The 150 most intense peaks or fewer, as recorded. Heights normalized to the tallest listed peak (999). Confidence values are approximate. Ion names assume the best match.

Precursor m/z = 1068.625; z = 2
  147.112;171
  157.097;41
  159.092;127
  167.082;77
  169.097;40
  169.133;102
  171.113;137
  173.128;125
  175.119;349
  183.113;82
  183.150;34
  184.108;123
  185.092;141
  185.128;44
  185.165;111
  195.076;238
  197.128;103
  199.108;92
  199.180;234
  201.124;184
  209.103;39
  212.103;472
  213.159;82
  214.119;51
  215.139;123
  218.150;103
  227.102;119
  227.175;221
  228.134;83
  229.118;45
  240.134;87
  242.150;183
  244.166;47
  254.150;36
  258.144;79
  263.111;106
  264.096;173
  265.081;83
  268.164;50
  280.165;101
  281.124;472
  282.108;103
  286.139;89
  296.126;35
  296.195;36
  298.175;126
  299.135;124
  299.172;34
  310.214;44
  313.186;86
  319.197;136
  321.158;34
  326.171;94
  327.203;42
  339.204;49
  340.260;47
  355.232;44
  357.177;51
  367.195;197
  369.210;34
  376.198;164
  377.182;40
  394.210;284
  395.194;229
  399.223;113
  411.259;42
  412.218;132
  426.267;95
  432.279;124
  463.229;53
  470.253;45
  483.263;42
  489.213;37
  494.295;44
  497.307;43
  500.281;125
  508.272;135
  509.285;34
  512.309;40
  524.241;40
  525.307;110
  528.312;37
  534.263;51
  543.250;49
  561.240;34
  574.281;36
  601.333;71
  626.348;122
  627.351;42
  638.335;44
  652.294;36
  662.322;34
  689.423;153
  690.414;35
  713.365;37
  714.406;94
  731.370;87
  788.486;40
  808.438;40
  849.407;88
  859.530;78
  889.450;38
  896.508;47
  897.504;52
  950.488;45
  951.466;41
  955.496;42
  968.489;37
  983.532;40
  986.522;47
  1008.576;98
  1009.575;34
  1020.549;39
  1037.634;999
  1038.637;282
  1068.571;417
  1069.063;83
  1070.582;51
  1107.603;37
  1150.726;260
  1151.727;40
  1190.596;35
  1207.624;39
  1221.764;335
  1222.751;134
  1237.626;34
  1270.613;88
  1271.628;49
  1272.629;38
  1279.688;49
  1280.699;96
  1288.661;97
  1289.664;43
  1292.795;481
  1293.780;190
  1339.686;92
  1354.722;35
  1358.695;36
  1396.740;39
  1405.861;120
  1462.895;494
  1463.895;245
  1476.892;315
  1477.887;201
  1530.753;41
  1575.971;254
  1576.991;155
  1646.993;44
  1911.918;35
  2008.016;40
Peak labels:
y1 +R 175.119
y4 +PID 500.281
y5 +T 601.333
y6 +I 714.406
y9 +PLI 1037.634
y10 +I 1150.726
y11 +A 1221.764
y12 +A 1292.795
y13 +L 1405.861
y14 +G 1462.895
y15 +L 1575.971
y15++ 788.486
y16 +A 1646.993
b7 731.370
b10 +LAA 986.522
y4-NH3 483.263
b5-H2O 543.250
b7-H2O 713.365
internal-ALG 242.150
internal-GLAA 313.186
internal-PID 326.171
internal-LII 340.260
internal-ALGL 355.232
imm. W 159.092
y9 isotope 1038.637
y10 isotope 1151.727
y14 isotope 1463.895
Leading candidate: WTTTALGLAAIPLIITPIDR
Assignment confidence: firm
Mods: none
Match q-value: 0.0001
Observed mass: 2135.235 Da

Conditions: Origin (species): Taeniopygia guttata. Gonads dounced in RIPA buffer, 150 µg protein run on NuPAGE gel, 4 molecular-weight fractions per sample, in-gel trypsin digestion, StageTip desalting; EASY-nLC 1200 C18 215-min gradient, Q Exactive HF Top20 DDA, MaxQuant LFQ. Digested with trypsin. Fragmentation type: HCD.